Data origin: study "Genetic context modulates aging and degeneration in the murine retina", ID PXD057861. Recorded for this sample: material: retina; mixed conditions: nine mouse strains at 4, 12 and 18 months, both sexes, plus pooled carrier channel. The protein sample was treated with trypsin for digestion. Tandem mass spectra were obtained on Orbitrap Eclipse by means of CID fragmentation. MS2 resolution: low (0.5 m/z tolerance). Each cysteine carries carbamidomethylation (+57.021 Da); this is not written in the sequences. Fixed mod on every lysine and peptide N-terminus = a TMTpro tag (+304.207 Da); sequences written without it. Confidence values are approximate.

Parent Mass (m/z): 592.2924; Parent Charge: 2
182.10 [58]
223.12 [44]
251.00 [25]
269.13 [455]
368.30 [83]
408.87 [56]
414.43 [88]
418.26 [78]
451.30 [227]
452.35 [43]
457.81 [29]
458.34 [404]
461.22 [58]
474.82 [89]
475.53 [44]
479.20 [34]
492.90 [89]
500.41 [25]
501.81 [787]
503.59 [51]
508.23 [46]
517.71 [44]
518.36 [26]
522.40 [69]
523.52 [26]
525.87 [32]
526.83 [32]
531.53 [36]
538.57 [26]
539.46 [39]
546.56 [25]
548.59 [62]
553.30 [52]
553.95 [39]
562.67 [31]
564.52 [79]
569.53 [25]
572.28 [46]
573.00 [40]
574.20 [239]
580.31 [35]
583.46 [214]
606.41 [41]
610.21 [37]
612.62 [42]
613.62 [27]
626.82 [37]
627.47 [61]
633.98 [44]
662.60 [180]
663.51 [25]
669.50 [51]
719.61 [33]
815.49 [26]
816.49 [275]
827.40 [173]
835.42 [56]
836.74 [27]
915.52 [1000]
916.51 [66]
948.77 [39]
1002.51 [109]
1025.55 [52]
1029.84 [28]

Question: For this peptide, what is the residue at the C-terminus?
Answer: Tyrosine (Y)

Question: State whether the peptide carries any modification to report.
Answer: The answer is no.

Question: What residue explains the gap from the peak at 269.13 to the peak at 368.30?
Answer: The gap equals 99.17 and corresponds to valine (V), which has a residue mass of 99.07.

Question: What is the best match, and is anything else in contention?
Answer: CFGFVSY (0.99)

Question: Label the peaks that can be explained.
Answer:
915.52,b5+
269.13,y2+
816.49,b4+
583.46,precursor-H2O++
1002.51,b6+
368.30,y3+
916.51,b5+ isotope
182.10,y1+
669.50,b3+
572.28,y5+

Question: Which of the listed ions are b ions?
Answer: b3, b4, b5 and b6.

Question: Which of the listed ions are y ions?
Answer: y1, y2, y3 and y5.

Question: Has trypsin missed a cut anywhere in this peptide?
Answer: None present.